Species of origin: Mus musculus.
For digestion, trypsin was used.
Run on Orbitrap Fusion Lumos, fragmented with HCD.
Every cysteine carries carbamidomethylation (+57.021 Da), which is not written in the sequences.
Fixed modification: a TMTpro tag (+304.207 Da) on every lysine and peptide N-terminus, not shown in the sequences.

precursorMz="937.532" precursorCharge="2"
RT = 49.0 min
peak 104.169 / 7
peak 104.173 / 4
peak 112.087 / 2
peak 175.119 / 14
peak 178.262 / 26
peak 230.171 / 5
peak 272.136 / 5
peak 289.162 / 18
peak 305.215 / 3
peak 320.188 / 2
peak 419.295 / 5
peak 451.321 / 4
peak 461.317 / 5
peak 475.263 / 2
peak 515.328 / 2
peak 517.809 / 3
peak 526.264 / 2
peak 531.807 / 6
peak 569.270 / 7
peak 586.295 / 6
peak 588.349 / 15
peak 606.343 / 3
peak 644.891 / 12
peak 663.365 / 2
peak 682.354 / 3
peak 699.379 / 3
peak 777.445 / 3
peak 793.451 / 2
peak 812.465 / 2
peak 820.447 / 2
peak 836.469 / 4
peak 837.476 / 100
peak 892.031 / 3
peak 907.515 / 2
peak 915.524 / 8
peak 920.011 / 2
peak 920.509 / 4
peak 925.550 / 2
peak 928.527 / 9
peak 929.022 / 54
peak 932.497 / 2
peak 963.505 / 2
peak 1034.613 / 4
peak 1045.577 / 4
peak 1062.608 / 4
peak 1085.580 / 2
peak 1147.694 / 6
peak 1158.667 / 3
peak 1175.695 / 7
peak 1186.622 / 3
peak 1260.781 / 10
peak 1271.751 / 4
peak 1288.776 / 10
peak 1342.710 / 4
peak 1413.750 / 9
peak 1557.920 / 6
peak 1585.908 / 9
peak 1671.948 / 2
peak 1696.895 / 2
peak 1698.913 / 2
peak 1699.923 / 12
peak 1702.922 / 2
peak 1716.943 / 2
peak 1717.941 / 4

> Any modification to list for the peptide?
None to report.

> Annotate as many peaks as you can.
175.119 y1; 289.162 y2; 586.295 y5; 699.379 y6; 812.465 y7; 925.550 y8; 1085.580 y9; 1186.622 y10; 1342.710 y12; 1413.750 y13; 461.317 b1; 1062.608 b7; 531.807 b7++; 1175.695 b8; 588.349 b8++; 1288.776 b9; 644.891 b9++; 1585.908 b12; 793.451 b12++; 272.136 y2-NH3; 569.270 y5-NH3; 682.354 y6-NH3; 515.328 b2-NH3; 932.497 b6-NH3; 1045.577 b7-NH3; 1158.667 b8-NH3; 1271.751 b9-NH3; 1034.613 a7; 1147.694 a8; 1260.781 a9; 1557.920 a12; 928.527 parent-H2O++; 929.022 parent-NH3++; 112.087 Imm-R-NH3; 305.215 tag ion

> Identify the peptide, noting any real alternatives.
RAGVTCIILPAENR, probability 99%